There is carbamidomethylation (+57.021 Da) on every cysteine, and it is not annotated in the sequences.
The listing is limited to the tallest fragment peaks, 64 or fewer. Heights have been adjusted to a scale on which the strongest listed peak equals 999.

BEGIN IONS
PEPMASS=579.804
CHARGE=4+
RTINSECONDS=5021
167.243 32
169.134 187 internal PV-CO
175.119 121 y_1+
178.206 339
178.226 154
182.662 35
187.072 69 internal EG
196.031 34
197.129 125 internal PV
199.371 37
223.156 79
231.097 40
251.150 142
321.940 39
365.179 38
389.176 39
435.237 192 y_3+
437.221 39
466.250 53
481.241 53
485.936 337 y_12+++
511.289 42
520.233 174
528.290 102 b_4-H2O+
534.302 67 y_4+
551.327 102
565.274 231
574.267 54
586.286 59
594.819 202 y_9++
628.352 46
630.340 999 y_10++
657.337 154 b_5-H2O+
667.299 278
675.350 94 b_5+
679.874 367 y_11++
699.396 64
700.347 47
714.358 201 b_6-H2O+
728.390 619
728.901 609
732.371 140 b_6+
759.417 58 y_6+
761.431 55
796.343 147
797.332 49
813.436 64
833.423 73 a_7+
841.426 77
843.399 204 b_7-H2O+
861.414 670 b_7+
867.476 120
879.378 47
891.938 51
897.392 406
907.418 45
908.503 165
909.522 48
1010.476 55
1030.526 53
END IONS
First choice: EFRLEGEPVALRCPQVPYR (0.99)
Molecular formula: C103H162N30O29S; Calculated mass: 2315.1845 Da; Share of listed intensity explained: 47%; Cleavages seen: 10 of 18; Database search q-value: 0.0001; Residues the ladder does not order: E1-E5, L11-C13, P14-Q15, P17-Y18

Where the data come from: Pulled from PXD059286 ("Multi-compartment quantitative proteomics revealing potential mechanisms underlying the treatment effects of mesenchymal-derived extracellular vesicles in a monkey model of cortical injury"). Taxon: Macaca mulatta. Sample details: material: depleted plasma; health: cortical injury of primary motor cortex; time: 14 days after injury (before second infusion). The peptides result from digestion with trypsin. These are HCD spectra acquired on Orbitrap Fusion Lumos.